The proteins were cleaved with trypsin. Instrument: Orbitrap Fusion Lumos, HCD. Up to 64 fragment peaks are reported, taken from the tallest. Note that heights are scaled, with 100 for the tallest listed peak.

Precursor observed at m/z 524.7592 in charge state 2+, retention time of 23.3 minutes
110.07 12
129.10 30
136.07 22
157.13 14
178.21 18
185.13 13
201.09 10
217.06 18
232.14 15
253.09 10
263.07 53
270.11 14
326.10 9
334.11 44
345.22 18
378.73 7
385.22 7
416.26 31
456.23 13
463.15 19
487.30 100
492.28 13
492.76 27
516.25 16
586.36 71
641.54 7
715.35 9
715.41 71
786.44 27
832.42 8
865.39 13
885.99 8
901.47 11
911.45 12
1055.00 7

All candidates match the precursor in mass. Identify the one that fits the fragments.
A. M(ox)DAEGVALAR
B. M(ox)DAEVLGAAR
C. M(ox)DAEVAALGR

C, namely M(ox)DAEVAALGR. Series b and y, matched ions: 7 for A, 8 for B and 11 for C.

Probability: 0.99
Matched peaks: 232.14 (y2) | 345.22 (y3) | 416.26 (y4) | 487.30 (y5) | 586.36 (y6) | 715.41 (y7) | 786.44 (y8) | 901.47 (y9) | 263.07 (b2) | 334.11 (b3) | 463.15 (b4) | 270.11 (b3-CH4SO) | 492.76 (precursor-CH4SO++) | 516.25 (precursor-NH3++) | 157.13 (int. AL-CO) | 185.13 (int. AL) | 201.09 (int. AE)